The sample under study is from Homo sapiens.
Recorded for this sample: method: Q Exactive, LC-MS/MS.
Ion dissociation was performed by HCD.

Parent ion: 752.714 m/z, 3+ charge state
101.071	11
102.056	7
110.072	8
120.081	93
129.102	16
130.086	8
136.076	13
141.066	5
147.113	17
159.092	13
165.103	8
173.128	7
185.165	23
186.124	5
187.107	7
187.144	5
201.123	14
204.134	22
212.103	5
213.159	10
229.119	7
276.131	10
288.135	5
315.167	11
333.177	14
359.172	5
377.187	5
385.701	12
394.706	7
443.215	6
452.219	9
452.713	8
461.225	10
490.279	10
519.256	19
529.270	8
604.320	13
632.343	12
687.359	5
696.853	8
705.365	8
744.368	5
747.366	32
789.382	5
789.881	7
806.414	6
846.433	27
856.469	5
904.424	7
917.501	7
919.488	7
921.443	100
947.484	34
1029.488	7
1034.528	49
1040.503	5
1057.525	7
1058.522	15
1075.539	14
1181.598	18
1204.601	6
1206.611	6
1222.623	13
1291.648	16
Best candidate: RYGINTTDIFQTVDLWEGK
Certainty: almost certain
Next best: nothing close
Chemical formula: C102H154N26O32
Intensity explained: 82%
Bond coverage: 15 of 18
Protein: Transgelin-2 (TAGLN2, P37802)
Residues: 102-120
Taxon: Homo sapiens
Observed mass: 2255.120 Da
Peak labels: [(101.07, "Q immonium"), (102.06, "E immonium"), (120.08, "F immonium"), (129.10, "y1-H2O"), (130.09, "y1-NH3"), (136.08, "Y immonium"), (147.11, "y1"), (159.09, "W immonium"), (173.13, "internal TV-CO"), (186.12, "y2-H2O"), (187.11, "y2-NH3"), (201.12, "internal TV"), (204.13, "y2"), (229.12, "internal DI"), (315.17, "y3-H2O"), (333.18, "y3"), (394.71, "b7-H2O^2+"), (452.22, "b8-H2O^2+"), (452.71, "b8-NH3^2+"), (461.23, "b8^2+"), (490.28, "b4"), (519.26, "y4"), (529.27, "y9-H2O^2+"), (604.32, "b5"), (632.34, "y5"), (687.36, "b6-H2O"), (696.85, "b12-H2O^2+"), (705.37, "b6"), (747.37, "y6"), (789.38, "b7-NH3"), (806.41, "b7"), (846.43, "y7"), (904.42, "b8-NH3"), (921.44, "b8"), (947.48, "y8"), (1034.53, "b9"), (1057.53, "y9-H2O"), (1058.52, "y9-NH3"), (1075.54, "y9"), (1181.60, "b10"), (1204.60, "y10-H2O"), (1222.62, "y10"), (1291.65, "b11-H2O")]